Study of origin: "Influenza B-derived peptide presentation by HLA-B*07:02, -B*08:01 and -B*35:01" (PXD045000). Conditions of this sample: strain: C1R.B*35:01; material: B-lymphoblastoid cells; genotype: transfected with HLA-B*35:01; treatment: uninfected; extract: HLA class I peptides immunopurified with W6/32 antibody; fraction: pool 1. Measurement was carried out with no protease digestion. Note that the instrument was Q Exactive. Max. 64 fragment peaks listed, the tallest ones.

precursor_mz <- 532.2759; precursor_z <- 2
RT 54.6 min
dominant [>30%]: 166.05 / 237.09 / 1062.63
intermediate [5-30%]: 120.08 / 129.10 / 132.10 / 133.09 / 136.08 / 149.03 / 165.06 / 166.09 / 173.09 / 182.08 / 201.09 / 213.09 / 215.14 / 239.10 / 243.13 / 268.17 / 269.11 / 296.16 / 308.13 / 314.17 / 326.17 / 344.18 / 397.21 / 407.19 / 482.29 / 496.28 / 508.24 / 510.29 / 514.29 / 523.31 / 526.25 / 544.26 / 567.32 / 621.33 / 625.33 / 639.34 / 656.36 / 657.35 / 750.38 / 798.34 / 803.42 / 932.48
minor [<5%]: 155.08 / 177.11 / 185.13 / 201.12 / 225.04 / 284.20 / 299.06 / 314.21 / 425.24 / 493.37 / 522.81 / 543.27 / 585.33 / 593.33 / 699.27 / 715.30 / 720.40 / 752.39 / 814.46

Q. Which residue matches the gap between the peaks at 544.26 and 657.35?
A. The spacing comes out at 113.09. That corresponds to leucine or isoleucine (L/I), residue mass 113.08.

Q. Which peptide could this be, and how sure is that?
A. EAIETIVAAM[+15.9949] (0.99)

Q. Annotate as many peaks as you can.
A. 166.05 is y1, 173.09 is a2, 185.13 is AI internal, 201.09 is b2, 215.14 is TI internal, 237.09 is y2, 243.13 is IE internal, 284.20 is IVA internal, 296.16 is b3-H2O, 308.13 is y3, 314.17 is b3, 314.21 is TIV internal, 326.17 is IET-H2O internal, 344.18 is IET internal, 407.19 is y4, 526.25 is b5-H2O, 544.26 is b5, 621.33 is y6, 639.34 is b6-H2O, 657.35 is b6

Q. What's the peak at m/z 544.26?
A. The peak at m/z 544.26 belongs to b5, i.e. the first 5 residues (EAIET), charge 1+.

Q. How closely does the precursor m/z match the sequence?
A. The m/z calculates to 532.2706, so the error is +9.9 ppm.

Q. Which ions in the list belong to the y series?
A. y1, y2, y3, y4 and y6.